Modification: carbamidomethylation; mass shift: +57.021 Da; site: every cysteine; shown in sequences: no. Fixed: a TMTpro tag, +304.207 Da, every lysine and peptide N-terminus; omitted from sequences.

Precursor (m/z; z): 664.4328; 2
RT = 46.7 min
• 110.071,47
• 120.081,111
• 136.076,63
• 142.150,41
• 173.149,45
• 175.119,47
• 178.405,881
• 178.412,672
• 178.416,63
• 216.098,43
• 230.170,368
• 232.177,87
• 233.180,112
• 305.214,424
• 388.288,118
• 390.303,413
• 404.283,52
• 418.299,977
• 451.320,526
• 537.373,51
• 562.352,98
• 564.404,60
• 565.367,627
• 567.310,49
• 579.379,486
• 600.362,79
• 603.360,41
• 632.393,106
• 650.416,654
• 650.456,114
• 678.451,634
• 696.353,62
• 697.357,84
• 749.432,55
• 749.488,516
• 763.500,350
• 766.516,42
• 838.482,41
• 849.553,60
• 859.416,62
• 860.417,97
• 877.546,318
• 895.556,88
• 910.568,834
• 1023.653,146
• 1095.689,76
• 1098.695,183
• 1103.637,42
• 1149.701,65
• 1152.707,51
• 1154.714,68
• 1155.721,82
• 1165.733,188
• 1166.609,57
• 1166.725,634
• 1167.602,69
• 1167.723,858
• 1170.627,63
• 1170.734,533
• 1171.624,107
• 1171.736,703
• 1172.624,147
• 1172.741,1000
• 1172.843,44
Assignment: LFIAAGK, 0.95
Modified residues: only the fixed ones
Molecular formula: C51[13C]14H108N10[15N]4O14
Monoisotopic mass: 1326.8521 Da
Bond coverage: 5 of 6
From protein: Fatty acyl-CoA reductase 1 (FAR1, Q8WVX9)
Residues: 253-259
Organism: Homo sapiens
Peptide ends: one end was not made by the enzyme
Order taken from the database: A5-G6
Annotation: 120.081 immonium F, 305.214 whole tag, 390.303 a1+, 418.299 b1+, 451.320 y1+, 537.373 a2+, 562.352 y3-NH3+, 565.367 b2+, 579.379 y3+, 650.416 y4+, 650.456 a3+, 678.451 b3+, 749.488 b4+, 763.500 y5+, 849.553 a6+, 877.546 b6+, 910.568 y6+

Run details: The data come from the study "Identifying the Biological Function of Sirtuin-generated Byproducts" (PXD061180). Origin (species): Homo sapiens. The digestion used trypsin. Mass spectrometer Orbitrap Fusion Lumos, fragmentation HCD.